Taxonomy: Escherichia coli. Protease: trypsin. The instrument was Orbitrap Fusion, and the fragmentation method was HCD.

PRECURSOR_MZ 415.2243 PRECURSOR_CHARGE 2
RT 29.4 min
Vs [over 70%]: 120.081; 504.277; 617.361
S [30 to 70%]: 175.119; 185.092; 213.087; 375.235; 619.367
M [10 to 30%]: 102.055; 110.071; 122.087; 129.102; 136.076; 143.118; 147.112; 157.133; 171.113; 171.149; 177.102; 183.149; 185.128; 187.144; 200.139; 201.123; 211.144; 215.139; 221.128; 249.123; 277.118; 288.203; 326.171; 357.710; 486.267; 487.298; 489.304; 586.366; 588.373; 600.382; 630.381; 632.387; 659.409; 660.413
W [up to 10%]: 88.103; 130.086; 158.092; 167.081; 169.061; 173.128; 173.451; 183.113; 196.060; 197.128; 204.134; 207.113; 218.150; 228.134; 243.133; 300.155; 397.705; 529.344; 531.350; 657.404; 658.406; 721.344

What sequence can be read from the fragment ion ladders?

With a charge of 2+, the precursor at m/z 415.2243 amounts to 828.434 Da as a neutral molecule.

y ions: C-terminus first, starting mass water plus a proton (19.018):
y1 175.119: +156.101 = R
y2 288.203: +113.084 = L/I
y3 375.235: +87.032 = S
y4 504.277: +129.042 = E
y5 617.361: +113.084 = L/I
Step from the final y ion to the whole peptide (MH+): 212.08 = a gap (could be D + P, in either order)

b ions in order from the N-terminus, measured from a proton (1.007):
b2 213.087: +212.080 = a gap (could be D + P, in either order)
b3 326.171: +113.084 = L/I

Putting the steps together: <212.080>LESLR. This is not a full sequence. Each L may be isoleucine.

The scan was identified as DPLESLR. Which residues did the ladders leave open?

DP accounts for the 212.080 gap (calc. 212.080).
Its calculated mass is 828.434 Da, and the precursor gives 828.434.

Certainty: 99%
Peak identities: imm(E) at 102.06, y1-NH3 at 158.09, y1 at 175.12, a2 at 185.09, b2 at 213.09, y2 at 288.20, b3 at 326.17, y6^2 at 357.71, y3 at 375.24, y4-H2O at 486.27, y4 at 504.28, y5 at 617.36